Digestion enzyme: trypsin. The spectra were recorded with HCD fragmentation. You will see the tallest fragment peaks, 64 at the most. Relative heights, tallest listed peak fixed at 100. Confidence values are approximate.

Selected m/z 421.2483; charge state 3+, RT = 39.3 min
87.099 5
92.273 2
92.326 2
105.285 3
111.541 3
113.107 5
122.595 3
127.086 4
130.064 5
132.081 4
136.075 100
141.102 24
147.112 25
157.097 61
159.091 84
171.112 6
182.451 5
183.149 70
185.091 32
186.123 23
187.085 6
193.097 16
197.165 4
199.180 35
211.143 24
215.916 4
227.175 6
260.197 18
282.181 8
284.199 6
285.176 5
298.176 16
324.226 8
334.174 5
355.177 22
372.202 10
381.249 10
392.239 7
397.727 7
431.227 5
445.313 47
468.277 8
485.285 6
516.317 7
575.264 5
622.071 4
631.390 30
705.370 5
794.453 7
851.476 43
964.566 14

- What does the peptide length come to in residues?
  Residues: 10.

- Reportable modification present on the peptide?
  Yes, it is modified: carbamidomethylation on K8.

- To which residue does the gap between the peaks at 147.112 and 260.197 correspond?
  Peak-to-peak difference 113.085; matches leucine or isoleucine (L/I), residue mass 113.084.

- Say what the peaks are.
  136.075  imm(Y)
147.112  y1
157.097  a2
159.091  imm(W)
171.112  int(LG)
183.149  int(PI-CO)
185.091  b2
199.180  int(IL-CO)
211.143  int(PI)
227.175  int(IL)
260.197  y2
298.176  b3
324.226  int(PIL)
334.174  int(LGY)
372.202  int(WK(cam))
381.249  int(PILG)
392.239  y9³⁺
397.727  y5²⁺
445.313  y3
468.277  b5
485.285  int(WK(cam)I)
631.390  y4
794.453  y5
851.476  y6
964.566  y7

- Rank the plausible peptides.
  1. SPILGYWK(cam)IK (90%)